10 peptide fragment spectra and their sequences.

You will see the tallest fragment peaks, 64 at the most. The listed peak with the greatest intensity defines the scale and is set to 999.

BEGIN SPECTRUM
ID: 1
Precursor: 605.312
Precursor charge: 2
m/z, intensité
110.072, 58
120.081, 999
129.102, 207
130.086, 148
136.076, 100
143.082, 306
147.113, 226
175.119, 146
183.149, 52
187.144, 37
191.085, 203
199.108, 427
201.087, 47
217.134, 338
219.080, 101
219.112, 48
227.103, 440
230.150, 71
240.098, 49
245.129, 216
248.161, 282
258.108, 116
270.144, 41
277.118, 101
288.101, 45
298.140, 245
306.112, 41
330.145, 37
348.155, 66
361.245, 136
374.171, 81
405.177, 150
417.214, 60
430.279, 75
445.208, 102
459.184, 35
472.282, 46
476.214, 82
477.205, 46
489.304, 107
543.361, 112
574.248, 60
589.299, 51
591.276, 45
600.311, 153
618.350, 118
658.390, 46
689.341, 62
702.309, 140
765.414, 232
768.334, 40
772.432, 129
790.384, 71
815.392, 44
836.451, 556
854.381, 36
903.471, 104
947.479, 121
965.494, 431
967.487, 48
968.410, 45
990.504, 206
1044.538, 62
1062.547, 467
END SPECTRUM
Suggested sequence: FPEAFEQITK (0.99)
Calculated mass: 1208.6077 Da | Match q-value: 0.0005
Fragment matches: immonium F (120.081); y1-H2O (129.102); y1-NH3 (130.086); y1 (147.113); int(PE-CO) (199.108); int(EA) (201.087); a2 (217.134); int(AF) (219.112); int(PE) (227.103); y2-H2O (230.150); int(EQ-H2O) (240.098); b2 (245.129); y2 (248.161); int(EQ) (258.108); int(FE) (277.118); int(PEA) (298.140); int(EAF-H2O) (330.145); int(EAF) (348.155); y3 (361.245); b3 (374.171); int(FEQ) (405.177); a4 (417.214); b4 (445.208); y4-NH3 (472.282); int(AFEQ) (476.214); y4 (489.304); int(PEAFE) (574.248); y5 (618.350); int(PEAFEQ) (702.309); y6 (765.414); y7 (836.451); y8-H2O (947.479); y8 (965.494); y9-H2O (1044.538); y9 (1062.547)

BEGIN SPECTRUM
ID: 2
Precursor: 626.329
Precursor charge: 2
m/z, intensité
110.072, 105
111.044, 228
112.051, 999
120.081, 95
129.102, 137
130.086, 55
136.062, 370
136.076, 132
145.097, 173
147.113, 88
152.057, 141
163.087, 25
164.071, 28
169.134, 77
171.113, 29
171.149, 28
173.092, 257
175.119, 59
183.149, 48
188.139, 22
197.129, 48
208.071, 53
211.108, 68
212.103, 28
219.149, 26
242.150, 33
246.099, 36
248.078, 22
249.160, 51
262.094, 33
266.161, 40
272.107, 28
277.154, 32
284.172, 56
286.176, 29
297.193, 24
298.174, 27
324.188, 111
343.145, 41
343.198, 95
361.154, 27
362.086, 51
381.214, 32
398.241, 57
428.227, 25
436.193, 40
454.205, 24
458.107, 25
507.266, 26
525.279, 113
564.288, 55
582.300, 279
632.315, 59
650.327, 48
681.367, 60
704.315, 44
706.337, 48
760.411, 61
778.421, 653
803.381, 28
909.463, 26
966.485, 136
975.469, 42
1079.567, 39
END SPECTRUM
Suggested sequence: TALGMPVGPGSHK (0.99)
Calculated mass: 1250.6441 Da | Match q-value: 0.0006
Fragment matches: immonium H (110.072); y1-H2O (129.102); y1-NH3 (130.086); a2 (145.097); y1 (147.113); b2 (173.092); int(GPG) (212.103); int(ALG) (242.150); y2-H2O (266.161); y2 (284.172); b3 (286.176); b4 (343.198); y4 (428.227); y5-H2O (507.266); y5 (525.279); y6-H2O (564.288); y6 (582.300); y7 (681.367); y8-H2O (760.411); y8 (778.421); y9 (909.463); y10 (966.485); y11 (1079.567)

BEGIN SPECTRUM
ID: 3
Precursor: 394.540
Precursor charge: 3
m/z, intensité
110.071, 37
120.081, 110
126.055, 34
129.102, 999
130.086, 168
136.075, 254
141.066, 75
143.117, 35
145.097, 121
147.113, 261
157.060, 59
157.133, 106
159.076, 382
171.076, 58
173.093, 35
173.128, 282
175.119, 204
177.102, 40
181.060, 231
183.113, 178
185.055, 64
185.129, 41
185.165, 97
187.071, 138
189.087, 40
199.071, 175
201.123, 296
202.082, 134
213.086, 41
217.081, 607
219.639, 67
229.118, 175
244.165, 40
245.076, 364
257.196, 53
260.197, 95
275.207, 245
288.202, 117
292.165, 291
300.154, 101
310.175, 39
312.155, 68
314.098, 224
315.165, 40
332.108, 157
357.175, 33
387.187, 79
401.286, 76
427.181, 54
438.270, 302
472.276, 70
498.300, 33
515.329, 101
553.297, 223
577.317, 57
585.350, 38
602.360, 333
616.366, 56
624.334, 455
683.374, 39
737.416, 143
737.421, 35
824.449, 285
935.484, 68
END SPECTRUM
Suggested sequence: LDESLADYKK (0.99)
Calculated mass: 1180.5976 Da | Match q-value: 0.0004
Fragment matches: y1-H2O (129.102); y1-NH3 (130.086); immonium Y (136.075); y1 (147.113); a2 (201.123); y3++ (219.639); b2 (229.118); y2-H2O (257.196); y2 (275.207); int(LAD) (300.154); int(DES-H2O) (314.098); int(DES) (332.108); int(SLAD) (387.187); b4-H2O (427.181); y3 (438.270); y4 (553.297); y5 (624.334); y6 (737.421); y7 (824.449); y8-H2O (935.484)

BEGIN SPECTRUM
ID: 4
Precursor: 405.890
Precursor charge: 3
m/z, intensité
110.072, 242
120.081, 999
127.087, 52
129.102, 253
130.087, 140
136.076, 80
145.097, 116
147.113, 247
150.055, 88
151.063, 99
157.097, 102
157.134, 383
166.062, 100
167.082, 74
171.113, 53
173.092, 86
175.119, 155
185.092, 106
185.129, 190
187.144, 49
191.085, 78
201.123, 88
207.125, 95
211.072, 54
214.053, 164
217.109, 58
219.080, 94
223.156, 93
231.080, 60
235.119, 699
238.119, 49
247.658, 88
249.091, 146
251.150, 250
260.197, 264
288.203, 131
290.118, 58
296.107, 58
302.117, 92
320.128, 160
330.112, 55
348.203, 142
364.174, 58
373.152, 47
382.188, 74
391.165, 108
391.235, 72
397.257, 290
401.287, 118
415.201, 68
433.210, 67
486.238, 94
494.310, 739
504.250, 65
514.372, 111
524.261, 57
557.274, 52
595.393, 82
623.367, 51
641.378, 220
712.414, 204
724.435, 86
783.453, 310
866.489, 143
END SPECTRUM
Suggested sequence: LATM(ox)AAFPHLK (0.99)
Calculated mass: 1214.6482 Da | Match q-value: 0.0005
Fragment matches: immonium H (110.072); immonium F (120.081); y1-H2O (129.102); y1-NH3 (130.087); int(AT-CO) (145.097); y1 (147.113); a2 (157.134); int(AT) (173.092); b2 (185.129); int(M(ox)A-CO) (191.085); int(PH-CO) (207.125); int(M(ox)A) (219.080); int(HL-CO) (223.156); int(TM(ox)-H2O) (231.080); int(PH) (235.119); y4++ (247.658); int(TM(ox)) (249.091); int(HL) (251.150); y2 (260.197); int(M(ox)AA) (290.118); int(ATM(ox)-H2O) (302.117); int(ATM(ox)) (320.128); int(PHL) (348.203); int(FPH) (382.188); int(ATM(ox)A) (391.165); y3 (397.257); b4-H2O (415.201); b4 (433.210); b5-H2O (486.238); y4 (494.310); b5 (504.250); b6-H2O (557.274); y5 (641.378); y6 (712.414); y7 (783.453); y8-CH4SO (866.489)

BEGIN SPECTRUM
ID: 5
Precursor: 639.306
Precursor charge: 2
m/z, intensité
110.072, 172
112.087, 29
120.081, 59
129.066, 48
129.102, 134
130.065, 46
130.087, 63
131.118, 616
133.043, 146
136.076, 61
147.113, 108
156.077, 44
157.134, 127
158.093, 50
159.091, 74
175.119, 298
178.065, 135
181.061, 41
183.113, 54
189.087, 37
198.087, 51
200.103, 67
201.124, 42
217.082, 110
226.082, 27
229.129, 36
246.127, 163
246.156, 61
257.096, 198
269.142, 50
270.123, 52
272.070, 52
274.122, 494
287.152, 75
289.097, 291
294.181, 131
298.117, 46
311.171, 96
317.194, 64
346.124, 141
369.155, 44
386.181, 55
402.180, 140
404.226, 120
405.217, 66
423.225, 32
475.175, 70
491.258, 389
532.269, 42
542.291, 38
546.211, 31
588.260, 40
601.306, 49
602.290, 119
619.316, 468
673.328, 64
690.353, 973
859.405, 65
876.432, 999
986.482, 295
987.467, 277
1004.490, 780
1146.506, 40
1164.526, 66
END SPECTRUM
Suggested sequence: LC(cam)QWAQSSAAR (0.99)
Calculated mass: 1276.5983 Da | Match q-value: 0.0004
Fragment matches: immonium R-NH3 (112.087); immonium C(cam) (133.043); y1-NH3 (158.093); immonium W (159.091); y1 (175.119); int(AQ) (200.103); y2-NH3 (229.129); a2 (246.127); y2 (246.156); b2 (274.122); int(C(cam)Q) (289.097); y3 (317.194); int(QWA) (386.181); b3 (402.180); y4 (404.226); int(C(cam)QW) (475.175); y5 (491.258); int(C(cam)QWA) (546.211); b4 (588.260); y6-H2O (601.306); y6-NH3 (602.290); y6 (619.316); y7-NH3 (673.328); y7 (690.353); y8-NH3 (859.405); y8 (876.432); y9-H2O (986.482); y9-NH3 (987.467); y9 (1004.490); y10-H2O (1146.506); y10 (1164.526)

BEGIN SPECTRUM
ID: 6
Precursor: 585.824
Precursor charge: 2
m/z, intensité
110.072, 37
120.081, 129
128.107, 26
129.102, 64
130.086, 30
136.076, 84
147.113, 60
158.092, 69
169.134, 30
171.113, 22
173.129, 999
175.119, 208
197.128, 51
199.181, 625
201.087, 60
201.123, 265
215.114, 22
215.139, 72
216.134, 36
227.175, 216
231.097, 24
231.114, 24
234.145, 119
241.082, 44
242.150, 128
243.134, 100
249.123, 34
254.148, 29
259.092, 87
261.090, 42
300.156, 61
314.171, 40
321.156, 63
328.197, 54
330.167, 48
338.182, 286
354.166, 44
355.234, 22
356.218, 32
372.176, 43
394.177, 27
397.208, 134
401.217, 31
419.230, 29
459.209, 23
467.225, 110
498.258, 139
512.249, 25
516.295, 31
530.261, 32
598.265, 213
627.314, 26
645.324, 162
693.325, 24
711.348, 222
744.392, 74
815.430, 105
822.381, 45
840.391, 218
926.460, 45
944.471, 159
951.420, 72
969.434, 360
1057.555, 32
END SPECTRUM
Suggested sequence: LLEAVFTYSK (0.99)
Calculated mass: 1169.6332 Da | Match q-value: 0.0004
Fragment matches: immonium F (120.081); y1-H2O (129.102); y1-NH3 (130.086); immonium Y (136.076); y1 (147.113); a2 (199.181); y2-H2O (216.134); b2 (227.175); y2 (234.145); int(EAV) (300.156); int(LEA) (314.171); b3 (356.218); y3 (397.208); int(AVFT) (419.230); y4 (498.258); y5-H2O (627.314); y5 (645.324); y6 (744.392); y7 (815.430); y8-H2O (926.460); y8 (944.471); y9 (1057.555)

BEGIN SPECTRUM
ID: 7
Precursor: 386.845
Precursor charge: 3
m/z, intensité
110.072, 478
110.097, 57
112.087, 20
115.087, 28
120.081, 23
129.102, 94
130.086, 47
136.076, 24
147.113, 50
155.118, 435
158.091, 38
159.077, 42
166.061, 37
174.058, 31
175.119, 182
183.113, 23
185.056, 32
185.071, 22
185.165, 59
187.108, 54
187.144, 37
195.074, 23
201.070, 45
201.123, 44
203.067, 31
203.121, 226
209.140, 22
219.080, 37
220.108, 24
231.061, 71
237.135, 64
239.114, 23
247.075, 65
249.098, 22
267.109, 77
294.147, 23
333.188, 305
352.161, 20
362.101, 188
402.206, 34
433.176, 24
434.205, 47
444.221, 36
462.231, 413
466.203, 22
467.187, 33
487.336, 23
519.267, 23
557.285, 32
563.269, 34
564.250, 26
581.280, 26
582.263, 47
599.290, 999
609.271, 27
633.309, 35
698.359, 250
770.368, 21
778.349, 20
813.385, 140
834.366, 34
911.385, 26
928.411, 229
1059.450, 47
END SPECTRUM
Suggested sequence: VMDDVHEGTR (0.99)
Calculated mass: 1157.5135 Da | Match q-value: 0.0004
Fragment matches: immonium H (110.072); immonium R-NH3 (112.087); y1-NH3 (158.091); int(GT) (159.077); y1 (175.119); int(DD-CO) (203.067); a2 (203.121); int(VH-CO) (209.140); int(MD-CO) (219.080); int(DD) (231.061); int(VH) (237.135); int(HE-CO) (239.114); int(MD) (247.075); int(HE-H2O) (249.098); int(HE) (267.109); y3 (333.188); int(DVH) (352.161); int(MDD) (362.101); b8-H2O++ (433.176); y4-H2O (444.221); y4 (462.231); int(DDVH) (467.187); y5-H2O (581.280); y5-NH3 (582.263); y5 (599.290); y6 (698.359); y7 (813.385); y8-NH3 (911.385); y8 (928.411); y9 (1059.450)

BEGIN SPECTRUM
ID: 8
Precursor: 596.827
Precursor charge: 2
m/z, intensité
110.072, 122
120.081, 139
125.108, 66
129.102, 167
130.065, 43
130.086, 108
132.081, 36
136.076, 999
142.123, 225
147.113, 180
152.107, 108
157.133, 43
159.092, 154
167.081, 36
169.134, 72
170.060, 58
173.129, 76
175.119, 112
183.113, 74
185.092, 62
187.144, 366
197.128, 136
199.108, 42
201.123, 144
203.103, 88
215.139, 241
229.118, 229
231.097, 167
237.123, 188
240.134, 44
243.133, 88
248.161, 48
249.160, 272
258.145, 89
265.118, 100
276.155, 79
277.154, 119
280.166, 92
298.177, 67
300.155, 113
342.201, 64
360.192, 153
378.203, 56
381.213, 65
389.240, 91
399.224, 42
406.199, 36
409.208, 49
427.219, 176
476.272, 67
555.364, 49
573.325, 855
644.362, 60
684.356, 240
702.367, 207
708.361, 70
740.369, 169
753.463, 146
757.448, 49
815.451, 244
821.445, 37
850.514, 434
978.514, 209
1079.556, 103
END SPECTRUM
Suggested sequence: LTYLEPSLEK (0.99)
Calculated mass: 1191.6387 Da | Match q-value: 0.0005
Fragment matches: y1-H2O (129.102); y1-NH3 (130.086); immonium Y (136.076); y1 (147.113); int(PS-H2O) (167.081); int(SL-CO) (173.129); int(SL-H2O) (183.113); int(PS) (185.092); a2 (187.144); b2-H2O (197.128); int(SL) (201.123); b2 (215.139); int(TY-CO) (237.123); int(LE) (243.133); int(YL-CO) (249.160); y2-H2O (258.145); int(TY) (265.118); y2 (276.155); int(YL) (277.154); int(PSL-H2O) (280.166); int(PSL) (298.177); b3-H2O (360.192); b3 (378.203); y3 (389.240); y7-H2O++ (399.224); int(YLE) (406.199); int(LEPS) (427.219); y4 (476.272); y5 (573.325); y6-H2O (684.356); y6 (702.367); y7 (815.451); y8 (978.514); y9 (1079.556)

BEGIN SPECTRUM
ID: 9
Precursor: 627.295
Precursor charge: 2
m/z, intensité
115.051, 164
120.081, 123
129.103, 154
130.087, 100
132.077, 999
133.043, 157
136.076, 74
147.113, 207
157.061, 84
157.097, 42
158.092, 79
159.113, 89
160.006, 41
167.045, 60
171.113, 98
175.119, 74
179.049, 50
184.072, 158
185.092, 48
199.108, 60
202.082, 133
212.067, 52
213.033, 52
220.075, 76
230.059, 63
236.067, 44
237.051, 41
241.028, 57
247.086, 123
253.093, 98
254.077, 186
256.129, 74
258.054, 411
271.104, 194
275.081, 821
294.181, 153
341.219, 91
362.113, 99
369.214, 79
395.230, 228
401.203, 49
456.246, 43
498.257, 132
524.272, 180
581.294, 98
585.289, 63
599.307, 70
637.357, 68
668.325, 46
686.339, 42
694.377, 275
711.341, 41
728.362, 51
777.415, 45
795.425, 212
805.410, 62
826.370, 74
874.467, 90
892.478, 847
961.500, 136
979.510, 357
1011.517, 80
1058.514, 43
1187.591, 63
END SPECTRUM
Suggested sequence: NC(cam)SPTGLETFK (0.99)
Calculated mass: 1252.5758 Da | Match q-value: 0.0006
Fragment matches: immonium F (120.081); y1-H2O (129.103); y1-NH3 (130.087); immonium C(cam) (133.043); y1 (147.113); int(SP-CO) (157.097); int(GL) (171.113); int(SP) (185.092); int(PT) (199.108); a2 (247.086); int(PTG) (256.129); b2-NH3 (258.054); b2 (275.081); y2 (294.181); b3 (362.113); int(PTGL) (369.214); y3 (395.230); int(TGLE) (401.203); int(PTGLE) (498.257); y4 (524.272); int(PTGLET) (599.307); y5 (637.357); y6 (694.377); y7-H2O (777.415); y7 (795.425); y8-H2O (874.467); y8 (892.478); y9-H2O (961.500); y9 (979.510)

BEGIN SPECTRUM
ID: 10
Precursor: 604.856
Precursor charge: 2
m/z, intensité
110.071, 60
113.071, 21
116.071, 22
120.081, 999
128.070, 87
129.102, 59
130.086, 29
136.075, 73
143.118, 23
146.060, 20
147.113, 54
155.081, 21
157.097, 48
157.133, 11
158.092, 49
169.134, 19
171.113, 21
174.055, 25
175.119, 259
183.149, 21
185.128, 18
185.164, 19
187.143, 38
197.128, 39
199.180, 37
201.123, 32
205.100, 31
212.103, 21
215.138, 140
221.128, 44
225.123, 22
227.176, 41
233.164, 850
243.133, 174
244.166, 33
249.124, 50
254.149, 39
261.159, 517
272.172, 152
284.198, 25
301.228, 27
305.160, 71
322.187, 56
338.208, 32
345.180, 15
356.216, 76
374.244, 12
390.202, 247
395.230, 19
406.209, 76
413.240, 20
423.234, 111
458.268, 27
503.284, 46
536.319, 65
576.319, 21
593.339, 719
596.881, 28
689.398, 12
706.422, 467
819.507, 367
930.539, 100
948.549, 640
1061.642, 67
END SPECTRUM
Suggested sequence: FLELLGITFR (0.99)
Calculated mass: 1207.6965 Da | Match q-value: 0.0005
Fragment matches: immonium F (120.081); int(LG-CO) (143.118); y1-NH3 (158.092); int(LG) (171.113); y1 (175.119); int(IT-CO) (187.143); int(IT-H2O) (197.128); int(LL-CO) (199.180); int(IT) (215.138); int(TF-CO) (221.128); int(LE-H2O) (225.123); int(LL) (227.176); a2 (233.164); int(LE) (243.133); int(TF) (249.124); b2 (261.159); int(LLG) (284.198); y2-NH3 (305.160); y2 (322.187); int(LEL-H2O) (338.208); int(LEL) (356.216); b3 (390.202); y3-NH3 (406.209); int(ELLG) (413.240); y3 (423.234); b4 (503.284); y4 (536.319); y5 (593.339); y6-NH3 (689.398); y6 (706.422); y7 (819.507); y8-H2O (930.539); y8 (948.549); y9 (1061.642)

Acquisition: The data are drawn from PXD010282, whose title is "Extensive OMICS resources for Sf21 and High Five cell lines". Organisms in this study: Spodoptera frugiperda and Trichoplusia ni. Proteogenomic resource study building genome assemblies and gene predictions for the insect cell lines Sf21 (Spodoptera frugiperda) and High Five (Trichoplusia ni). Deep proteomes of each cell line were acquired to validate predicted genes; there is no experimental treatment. Digestion: trypsin. Peaks come from MaxQuant's processed lists, in which most multiply charged fragments are given as 1+.